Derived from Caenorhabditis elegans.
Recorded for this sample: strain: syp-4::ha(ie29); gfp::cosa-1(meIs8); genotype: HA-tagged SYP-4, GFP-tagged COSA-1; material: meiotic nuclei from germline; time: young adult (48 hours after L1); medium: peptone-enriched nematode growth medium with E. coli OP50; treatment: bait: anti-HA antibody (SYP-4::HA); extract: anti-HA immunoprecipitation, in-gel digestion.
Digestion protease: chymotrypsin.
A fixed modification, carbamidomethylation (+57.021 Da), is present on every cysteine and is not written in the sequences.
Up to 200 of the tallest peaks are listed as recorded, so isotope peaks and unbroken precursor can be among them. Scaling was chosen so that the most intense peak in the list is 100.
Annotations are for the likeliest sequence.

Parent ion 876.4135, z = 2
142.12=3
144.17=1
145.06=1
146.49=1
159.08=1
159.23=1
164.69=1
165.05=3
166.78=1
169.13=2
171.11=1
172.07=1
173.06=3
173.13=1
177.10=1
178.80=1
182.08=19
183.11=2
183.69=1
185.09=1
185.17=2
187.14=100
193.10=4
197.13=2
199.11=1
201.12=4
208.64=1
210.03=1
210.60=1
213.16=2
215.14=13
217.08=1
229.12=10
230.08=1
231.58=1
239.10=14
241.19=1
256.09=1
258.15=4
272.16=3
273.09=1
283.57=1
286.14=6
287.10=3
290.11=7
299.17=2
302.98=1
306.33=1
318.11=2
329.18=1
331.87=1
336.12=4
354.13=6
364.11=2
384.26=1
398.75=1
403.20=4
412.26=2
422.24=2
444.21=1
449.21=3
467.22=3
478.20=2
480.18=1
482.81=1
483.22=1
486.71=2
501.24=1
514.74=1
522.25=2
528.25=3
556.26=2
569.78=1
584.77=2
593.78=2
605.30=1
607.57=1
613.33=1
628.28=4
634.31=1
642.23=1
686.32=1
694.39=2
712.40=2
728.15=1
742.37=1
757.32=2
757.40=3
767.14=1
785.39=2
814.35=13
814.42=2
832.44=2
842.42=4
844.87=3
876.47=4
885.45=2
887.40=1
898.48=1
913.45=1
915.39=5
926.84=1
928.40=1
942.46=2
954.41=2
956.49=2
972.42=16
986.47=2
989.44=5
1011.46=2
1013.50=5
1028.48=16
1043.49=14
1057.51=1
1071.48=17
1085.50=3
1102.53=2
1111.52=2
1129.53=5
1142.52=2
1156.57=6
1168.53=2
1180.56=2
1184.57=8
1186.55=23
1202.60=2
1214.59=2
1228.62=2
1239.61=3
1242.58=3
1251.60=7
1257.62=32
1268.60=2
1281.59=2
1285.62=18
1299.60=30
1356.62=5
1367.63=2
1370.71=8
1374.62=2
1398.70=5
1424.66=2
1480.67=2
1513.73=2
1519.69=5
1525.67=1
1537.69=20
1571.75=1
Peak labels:
182.08	y1 +Y
239.10	y2 +G
354.13	y3 +D
467.22	y4 +L
1180.56	y11
1251.60	y12 +A
1480.67	y15 +GGD
1537.69	y16 +G
215.14	b2 +TI
272.16	b3 +G
329.18	b4 +G
842.42	b9
913.45	b10 +A
1028.48	b11 +D
514.74	b11 2+
1129.53	b12 +T
1186.55	b13 +G
593.78	b13 2+
1285.62	b14 +V
1398.70	b15 +L
1513.73	b16 +D
336.12	y3-H2O
449.21	y4-H2O
1519.69	y16-H2O
197.13	b2-H2O
483.22	b6-H2O
1111.52	b12-H2O
556.26	b12-H2O 2+
1168.53	b13-H2O
584.77	b13-H2O 2+
634.31	b14-H2O 2+
187.14	a2
814.42	a9
885.45	a10
1257.62	a14
1370.71	a15
145.06	GD-CO internal
159.08	TG internal
171.11	IG internal
172.07	GGG internal
173.06	GD internal
185.17	VL-CO internal
201.12	LD-CO internal
213.16	VL internal
217.08	DT internal
229.12	LD internal
230.08	GGD internal
258.15	TGV internal
286.14	LDG internal
287.10	GGGD internal
Plausible peptides:
1) TIGGGDANRADTGVLDGY, probability 99%
Modified residues: none
Theoretical neutral mass: 1750.8122 Da
Precursor error: +0.1 ppm
Explained intensity: 57%
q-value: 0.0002
Observed mass: 1750.812 Da
Residues whose order the peaks leave open: T1-I2, G5-D6, N8-R9